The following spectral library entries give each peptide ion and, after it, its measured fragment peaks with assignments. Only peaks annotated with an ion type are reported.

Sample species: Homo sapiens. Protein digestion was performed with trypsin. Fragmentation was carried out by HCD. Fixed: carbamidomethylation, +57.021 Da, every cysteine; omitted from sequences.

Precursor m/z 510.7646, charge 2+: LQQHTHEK
101.071 = 25% <imm(Q)>
101.108 = 4% <imm(K)>
102.055 = 14% <imm(E)>
110.072 = 41% <imm(H)>
129.102 = 77% <y1-H2O>
130.087 = 35% <y1-NH3>
147.113 = 66% <y1>
211.120 = 14% <int HT-CO>
214.154 = 6% <a2>
221.104 = 8% <int HT-H2O>
225.123 = 42% <b2-NH3>
239.114 = 36% <int HT>
242.150 = 100% <b2>
249.099 = 5% <int HE-H2O>
257.124 = 6% <int QQ>
258.145 = 70% <y2-H2O>
267.109 = 15% <int HE>
276.155 = 40% <y2>
349.161 = 5% <int QHT-H2O>
353.185 = 4% <b3-NH3>
367.174 = 5% <int QHT>
368.156 = 14% <int THE>
370.208 = 5% <b3>
373.188 = 8% <b6(2+)>
381.186 = 17% <y6-H2O(2+)>
381.682 = 33% <y6-NH3(2+)>
394.181 = 4% <int QQH>
395.206 = 5% <y3-H2O>
413.213 = 55% <y3>
445.218 = 56% <y7-H2O(2+)>
445.711 = 96% <y7-NH3(2+)>
454.224 = 24% <y7(2+)>
479.272 = 5% <a4>
496.252 = 5% <y4-H2O>
501.762 = 35% <precursor-H2O(2+)>
502.254 = 25% <precursor-NH3(2+)>
505.219 = 6% <int HTHE>
507.265 = 6% <b4>
514.263 = 60% <y4>
590.307 = 6% <b5-H2O>
608.315 = 16% <b5>
651.323 = 79% <y5>
761.366 = 62% <y6-H2O>
762.356 = 84% <y6-NH3>
779.379 = 82% <y6>
857.395 = 5% <b7-NH3>
874.413 = 25% <b7>
889.419 = 4% <y7-H2O>
890.408 = 27% <y7-NH3>
907.437 = 13% <y7>
Conf.: high, 99%